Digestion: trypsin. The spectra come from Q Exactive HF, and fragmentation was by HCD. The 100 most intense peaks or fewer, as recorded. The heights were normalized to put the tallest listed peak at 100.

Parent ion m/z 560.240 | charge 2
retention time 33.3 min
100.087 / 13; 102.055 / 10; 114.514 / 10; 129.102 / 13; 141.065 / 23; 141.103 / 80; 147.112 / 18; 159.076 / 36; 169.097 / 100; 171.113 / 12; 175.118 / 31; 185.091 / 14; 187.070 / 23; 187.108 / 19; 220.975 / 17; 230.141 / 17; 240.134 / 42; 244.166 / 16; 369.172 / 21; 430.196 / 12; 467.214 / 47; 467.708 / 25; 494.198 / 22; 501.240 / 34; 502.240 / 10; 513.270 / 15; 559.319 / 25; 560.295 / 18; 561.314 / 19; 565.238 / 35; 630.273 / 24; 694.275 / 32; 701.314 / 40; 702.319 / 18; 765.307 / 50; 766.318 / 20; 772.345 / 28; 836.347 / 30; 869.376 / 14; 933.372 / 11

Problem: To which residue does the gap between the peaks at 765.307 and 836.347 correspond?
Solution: The residue matching the gap of 71.040 is alanine (A), residue mass 71.037.

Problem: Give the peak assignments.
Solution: 175.118 y_1 +R | 494.198 y_4 +GM[Oxidation]D | 565.238 y_5 +A | 694.275 y_6 +E | 765.307 y_7 +A | 836.347 y_8 +A | 467.214 y_9^2+ +P | 187.070 b_2 +GE | 501.240 y_5-CH4SO | 701.314 y_7-CH4SO | 159.076 a_2 | 240.134 int. PAA | 369.172 int. EPAA | 102.055 imm(E) | 502.240 y_5-CH4SO M+1 | 702.319 y_7-CH4SO M+1

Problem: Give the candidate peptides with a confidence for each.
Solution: GEPAAEAGM[Oxidation]DR
Posterior probability: 99%